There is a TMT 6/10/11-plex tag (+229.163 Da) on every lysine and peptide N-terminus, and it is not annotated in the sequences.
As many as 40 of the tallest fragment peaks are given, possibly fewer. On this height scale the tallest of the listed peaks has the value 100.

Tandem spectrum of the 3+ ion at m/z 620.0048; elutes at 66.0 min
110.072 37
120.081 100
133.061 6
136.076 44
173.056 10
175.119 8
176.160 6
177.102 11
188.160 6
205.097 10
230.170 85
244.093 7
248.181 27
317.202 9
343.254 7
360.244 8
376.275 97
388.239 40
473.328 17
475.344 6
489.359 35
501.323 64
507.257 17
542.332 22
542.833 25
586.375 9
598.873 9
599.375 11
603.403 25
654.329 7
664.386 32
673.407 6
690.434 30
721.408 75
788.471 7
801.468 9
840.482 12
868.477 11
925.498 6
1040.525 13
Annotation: 120.081 = immonium F, 136.076 = immonium Y, 173.056 = int GD, 177.102 = int GF-CO, 205.097 = int GF, 230.170 = intact tag, 244.093 = int DQ, 317.202 = b1, 360.244 = a2, 376.275 = y1, 388.239 = b2, 473.328 = a3, 489.359 = y2, 501.323 = b3, 586.375 = y3-NH3, 603.403 = y3, 664.386 = b4, 673.407 = y4-NH3, 690.434 = y4, 721.408 = b5, 801.468 = y5-NH3, 840.482 = a6, 868.477 = b6, 925.498 = b7, 1040.525 = b8
Call: SAIYGFGDQSNLK (firm, 99%)
PTMs: only the fixed ones; Formula: C78[13C]8H134N18[15N]2O25; Theoretical neutral mass: 1857.0038 Da; Mass error: -6.0 ppm; Intensity explained: 79%; Bonds covered: 12 of 12; Residues whose order the peaks leave open: none

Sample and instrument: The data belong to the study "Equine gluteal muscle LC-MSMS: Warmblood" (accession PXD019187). The material is from Equus caballus. The study asks which molecular changes drive myofibrillar myopathy (MFM) in Warmblood horses. Gluteus medius biopsies from 5 MFM and 4 control Warmblood horses were profiled by TMT10 quantitative proteomics alongside a separate mRNA-seq dataset. The sample: strain: Warmblood; material: gluteus medius muscle; mixed groups: myofibrillar myopathy and control horses in one TMT10 set; extract: RIPA buffer protein extract, tryptic peptides. Digest: trypsin. Acquisition was done on Q Exactive HF.